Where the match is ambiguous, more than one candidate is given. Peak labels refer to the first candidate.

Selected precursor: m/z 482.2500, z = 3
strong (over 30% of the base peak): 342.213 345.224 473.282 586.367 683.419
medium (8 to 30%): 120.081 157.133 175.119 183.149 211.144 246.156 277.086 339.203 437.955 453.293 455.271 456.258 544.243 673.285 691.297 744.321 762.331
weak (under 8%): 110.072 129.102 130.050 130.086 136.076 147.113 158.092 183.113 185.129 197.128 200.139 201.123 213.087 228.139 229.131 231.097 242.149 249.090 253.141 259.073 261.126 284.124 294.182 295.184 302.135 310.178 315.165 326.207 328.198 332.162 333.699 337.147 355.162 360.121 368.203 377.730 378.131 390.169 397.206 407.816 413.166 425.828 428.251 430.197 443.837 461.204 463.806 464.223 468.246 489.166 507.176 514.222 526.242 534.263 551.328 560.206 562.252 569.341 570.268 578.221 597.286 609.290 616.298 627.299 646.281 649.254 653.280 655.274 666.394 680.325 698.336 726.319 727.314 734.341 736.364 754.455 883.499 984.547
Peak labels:
157.13 a2
158.09 y1-NH3
175.12 y1
183.15 internal-PL-CO
185.13 b2
211.14 internal-PL
213.09 internal-ET-H2O
229.13 y2-NH3
231.10 internal-ET
242.15 internal-LQ
246.16 y2
249.09 internal-M[Oxidation]E-CO
259.07 internal-M[Oxidation]E-H2O
261.13 internal-LM[Oxidation]
277.09 internal-M[Oxidation]E
284.12 internal-TEA-H2O
302.14 internal-TEA
328.20 y3-NH3
332.16 b3
333.70 y6-NH3²⁺
339.20 internal-PLQ
342.21 y6²⁺
345.22 y3
360.12 internal-M[Oxidation]ET-H2O
377.73 y7²⁺
378.13 internal-M[Oxidation]ET
390.17 internal-LM[Oxidation]E
397.21 b4-CH4SO
455.27 y4-H2O
456.26 y4-NH3
461.20 b4
473.28 y4
507.18 internal-M[Oxidation]ETE
544.24 b5-H2O
562.25 b5
569.34 y5-NH3
586.37 y5
627.30 b6-CH4SO
666.39 y6-NH3
673.29 b6-H2O
683.42 y6
691.30 b6
698.34 b7-CH4SO
734.34 a7
744.32 b7-H2O
754.46 y7
762.33 b7
883.50 y8
984.55 y9
Possible identities:
1) ALM[Oxidation]ETEAPLQVAR	highly likely
Elemental formula: C61H105N17O21S
Theoretical neutral mass: 1443.7392 Da
Cleavages seen: 11 of 12
Protein match: Tektin-3 (TEKT3, Q9BXF9)
Protein positions: 184-196
Species: Homo sapiens
Neutral mass: 1443.728 Da
Order not shown by the fragments: A1-L2

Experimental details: Sampled organism(s): Homo sapiens. The proteins had been digested by trypsin. Fragmentation by HCD.